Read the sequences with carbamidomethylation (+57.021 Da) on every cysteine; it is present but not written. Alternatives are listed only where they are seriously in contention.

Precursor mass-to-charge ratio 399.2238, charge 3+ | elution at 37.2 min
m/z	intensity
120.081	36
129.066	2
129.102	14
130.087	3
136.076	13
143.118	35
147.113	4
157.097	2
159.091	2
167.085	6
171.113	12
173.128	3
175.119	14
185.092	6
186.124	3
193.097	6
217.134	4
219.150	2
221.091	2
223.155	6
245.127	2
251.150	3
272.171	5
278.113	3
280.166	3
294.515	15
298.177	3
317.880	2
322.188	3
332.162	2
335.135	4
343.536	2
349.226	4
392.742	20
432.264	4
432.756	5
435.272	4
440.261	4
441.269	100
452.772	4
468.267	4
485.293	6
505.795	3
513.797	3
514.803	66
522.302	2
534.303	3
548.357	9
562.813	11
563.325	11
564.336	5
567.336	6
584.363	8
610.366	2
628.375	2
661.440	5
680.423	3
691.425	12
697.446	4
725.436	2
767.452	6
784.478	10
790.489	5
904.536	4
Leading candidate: AGYNVKQLFR
Probability: 99%
Competing matches: none found
Mods: none
Molecular formula: C55H86N16O14
Calculated monoisotopic mass: 1194.6509 Da
Backbone bonds with an ion: 9 of 9
Precursor neutral mass: 1194.650 Da
Matched peaks: 120.08: F immonium | 129.07: b2 | 136.08: Y immonium | 175.12: y1 | 322.19: y2 | 335.14: internal GYN | 435.27: y3 | 452.77: y7++ | 534.30: y8++ | 562.81: y9++ | 563.33: y4 | 691.43: y5 | 790.49: y6 | 904.54: y7

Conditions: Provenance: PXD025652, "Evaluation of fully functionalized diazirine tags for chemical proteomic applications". The biological source of the sample is Homo sapiens. Peptides were generated by digestion with trypsin. The spectra come from Orbitrap Fusion Lumos, and fragmentation was by HCD.